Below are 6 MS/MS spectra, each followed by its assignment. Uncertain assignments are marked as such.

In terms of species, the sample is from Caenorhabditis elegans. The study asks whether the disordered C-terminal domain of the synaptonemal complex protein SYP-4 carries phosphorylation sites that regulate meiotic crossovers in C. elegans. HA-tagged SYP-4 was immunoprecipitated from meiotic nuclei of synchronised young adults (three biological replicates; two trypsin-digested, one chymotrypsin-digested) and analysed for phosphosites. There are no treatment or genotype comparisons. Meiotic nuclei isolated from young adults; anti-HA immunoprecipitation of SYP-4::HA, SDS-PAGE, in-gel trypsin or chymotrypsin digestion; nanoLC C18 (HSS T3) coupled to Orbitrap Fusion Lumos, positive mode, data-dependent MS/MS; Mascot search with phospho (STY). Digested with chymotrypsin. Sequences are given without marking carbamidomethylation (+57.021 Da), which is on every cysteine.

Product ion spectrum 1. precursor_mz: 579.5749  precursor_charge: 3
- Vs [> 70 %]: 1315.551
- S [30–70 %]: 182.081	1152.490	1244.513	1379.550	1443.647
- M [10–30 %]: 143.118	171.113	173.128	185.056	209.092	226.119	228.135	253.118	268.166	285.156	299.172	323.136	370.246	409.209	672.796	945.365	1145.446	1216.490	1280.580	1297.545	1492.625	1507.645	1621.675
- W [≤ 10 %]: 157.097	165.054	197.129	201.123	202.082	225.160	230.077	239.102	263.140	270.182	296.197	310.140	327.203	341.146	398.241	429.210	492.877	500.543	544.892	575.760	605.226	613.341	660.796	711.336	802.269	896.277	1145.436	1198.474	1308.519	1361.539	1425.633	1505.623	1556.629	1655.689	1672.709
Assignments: 182.08 (y_1), 239.10 (y_2), 896.28 (y_8), 1308.52 (y_12), 1379.55 (y_13), 1507.65 (y_14), 1621.68 (y_15), 230.08 (b_2), 429.21 (b_4), 575.76 (b_11++), 945.37 (y_9-CH4SO), 1145.45 (y_11-CH4SO), 1244.51 (y_12-CH4SO), 1315.55 (y_13-CH4SO), 1361.54 (y_13-H2O), 1443.65 (y_14-CH4SO), 341.15 (b_3-NH3), 711.34 (b_7-NH3), 202.08 (a_2)
Peptide call: DNKAVAEIAAESM(+15.99)NGY, carrying a calcium ion in place of two protons (+37.947 Da) at an undetermined site (very likely)

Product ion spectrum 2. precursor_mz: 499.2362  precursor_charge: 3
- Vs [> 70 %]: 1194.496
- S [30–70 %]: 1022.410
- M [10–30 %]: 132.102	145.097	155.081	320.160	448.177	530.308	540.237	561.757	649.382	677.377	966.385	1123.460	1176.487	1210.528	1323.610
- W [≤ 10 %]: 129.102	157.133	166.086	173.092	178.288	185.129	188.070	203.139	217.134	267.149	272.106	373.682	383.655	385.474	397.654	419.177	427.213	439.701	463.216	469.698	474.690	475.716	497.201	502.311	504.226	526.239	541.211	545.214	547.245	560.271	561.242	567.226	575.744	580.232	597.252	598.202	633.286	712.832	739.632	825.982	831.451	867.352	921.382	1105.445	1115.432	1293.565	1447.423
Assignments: 132.10 (y_1), 203.14 (y_2), 1323.61 (y_12), 173.09 (b_2), 966.39 (b_9), 1194.50 (b_11), 1293.57 (b_12), 185.13 (y_2-H2O), 155.08 (b_2-H2O), 1176.49 (b_11-H2O), 145.10 (a_2)
Peptide call: ATGEQIQEAIDVAL and a calcium ion in place of two protons (+37.947 Da), position not fixed by the fragments (toss-up)

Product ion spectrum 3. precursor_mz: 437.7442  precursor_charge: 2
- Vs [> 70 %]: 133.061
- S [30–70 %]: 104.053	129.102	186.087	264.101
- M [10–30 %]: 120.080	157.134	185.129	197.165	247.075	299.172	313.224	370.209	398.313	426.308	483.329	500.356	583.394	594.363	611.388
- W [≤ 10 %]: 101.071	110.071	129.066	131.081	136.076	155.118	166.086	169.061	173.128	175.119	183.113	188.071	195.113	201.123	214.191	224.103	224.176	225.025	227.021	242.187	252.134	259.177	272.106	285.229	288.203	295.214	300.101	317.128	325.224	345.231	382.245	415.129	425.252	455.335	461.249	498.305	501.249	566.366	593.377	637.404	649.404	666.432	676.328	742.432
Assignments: 133.06 (y_1), 264.10 (y_2), 242.19 (b_2), 313.22 (b_3), 426.31 (b_4), 483.33 (b_5), 611.39 (b_6), 742.43 (b_7), 247.08 (y_2-NH3), 224.18 (b_2-H2O), 295.21 (b_3-H2O), 593.38 (b_6-H2O), 594.36 (b_6-NH3), 214.19 (a_2), 285.23 (a_3), 398.31 (a_4), 455.34 (a_5), 583.39 (a_6), 157.13 (int. IA-CO), 185.13 (int. IA), 186.09 (int. GQ), 299.17 (int. LGQ), 317.13 (int. GQM), 370.21 (int. ALGQ), 101.07 (imm. Q), 104.05 (imm. M)
Peptide call: KIALGQMN (near certain)
Elemental formula: C37H67N11O11S; Theoretical neutral mass: 873.4742 Da; Specificity: one end was not made by the enzyme

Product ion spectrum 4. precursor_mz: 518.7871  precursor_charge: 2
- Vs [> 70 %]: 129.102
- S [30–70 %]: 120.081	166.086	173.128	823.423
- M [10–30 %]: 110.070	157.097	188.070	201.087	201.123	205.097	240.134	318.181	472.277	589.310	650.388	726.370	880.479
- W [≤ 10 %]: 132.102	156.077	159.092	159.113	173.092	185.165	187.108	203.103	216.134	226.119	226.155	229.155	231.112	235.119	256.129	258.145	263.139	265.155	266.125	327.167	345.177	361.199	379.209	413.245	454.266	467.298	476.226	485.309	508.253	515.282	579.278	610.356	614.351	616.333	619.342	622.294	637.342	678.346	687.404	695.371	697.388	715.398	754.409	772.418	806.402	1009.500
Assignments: 166.09 (y_1), 265.16 (y_2), 650.39 (y_6), 880.48 (y_8), 157.10 (b_2), 258.15 (b_3), 515.28 (b_5), 772.42 (b_8), 240.13 (b_3-H2O), 610.36 (b_6-H2O), 754.41 (b_8-H2O), 129.10 (a_2), 472.28 (int. TEKI), 120.08 (imm. F)
Peptide call: GVTEKIGSVF (near certain)
Elemental formula: C47H77N11O15; Theoretical neutral mass: 1035.5601 Da; Specificity: one end was not made by the enzyme

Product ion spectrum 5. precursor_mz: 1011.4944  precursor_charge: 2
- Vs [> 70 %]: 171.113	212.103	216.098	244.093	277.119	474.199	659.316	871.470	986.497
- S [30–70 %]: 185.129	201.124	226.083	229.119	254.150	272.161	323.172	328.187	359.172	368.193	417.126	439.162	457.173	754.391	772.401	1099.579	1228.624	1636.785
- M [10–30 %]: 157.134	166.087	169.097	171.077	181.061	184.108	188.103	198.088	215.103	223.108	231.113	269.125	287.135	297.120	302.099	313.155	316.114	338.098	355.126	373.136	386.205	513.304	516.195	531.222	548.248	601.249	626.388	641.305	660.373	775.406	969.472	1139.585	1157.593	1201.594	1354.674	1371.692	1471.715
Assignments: 166.09 (y_1), 1636.79 (y_14), 171.11 (b_2), 272.16 (b_3), 386.21 (b_4), 1157.59 (b_11), 1371.69 (b_13), 277.12 (y_2-H2O), 254.15 (b_3-H2O), 368.19 (b_4-H2O), 1139.59 (b_11-H2O), 1354.67 (b_13-NH3), 269.13 (int. ATN-H2O), 287.14 (int. ATN), 328.19 (int. LVD), 355.13 (int. ENE-H2O), 359.17 (int. PNF), 373.14 (int. ENE), 474.20 (int. PNFD), 531.22 (int. PNFDG), 659.32 (int. PNFDGK)
Peptide call: VATNPNFDGKLVDIENEF (very likely)
Elemental formula: C90H136N22O31; Theoretical neutral mass: 2020.9742 Da; Specificity: one end was not made by the enzyme

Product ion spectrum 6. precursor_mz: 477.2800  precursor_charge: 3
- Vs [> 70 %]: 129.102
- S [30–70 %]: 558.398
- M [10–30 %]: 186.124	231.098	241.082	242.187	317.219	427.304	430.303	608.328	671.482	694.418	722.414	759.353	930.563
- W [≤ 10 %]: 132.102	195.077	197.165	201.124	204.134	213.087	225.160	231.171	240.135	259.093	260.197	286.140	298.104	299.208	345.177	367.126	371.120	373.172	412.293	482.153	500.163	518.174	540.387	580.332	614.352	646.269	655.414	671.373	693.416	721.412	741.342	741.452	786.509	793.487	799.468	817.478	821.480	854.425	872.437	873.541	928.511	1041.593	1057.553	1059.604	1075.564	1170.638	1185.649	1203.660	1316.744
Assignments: 132.10 (y_1), 260.20 (y_2), 317.22 (y_3), 430.30 (y_4), 558.40 (y_5), 671.48 (y_6), 786.51 (y_7), 873.54 (y_8), 930.56 (y_9), 1059.60 (y_10), 1316.74 (y_12), 242.19 (b_2), 759.35 (b_7), 872.44 (b_8), 1170.64 (b_11), 299.21 (y_3-H2O), 412.29 (y_4-H2O), 1041.59 (y_10-H2O), 225.16 (b_2-NH3), 741.34 (b_7-H2O), 854.43 (b_8-H2O), 373.17 (int. GSDI), 427.30 (int. KLGK)
Peptide call: LKEEGSDIKLGKL (very likely)
Elemental formula: C63H112N16O21; Theoretical neutral mass: 1428.8188 Da; Specificity: one end was not made by the enzyme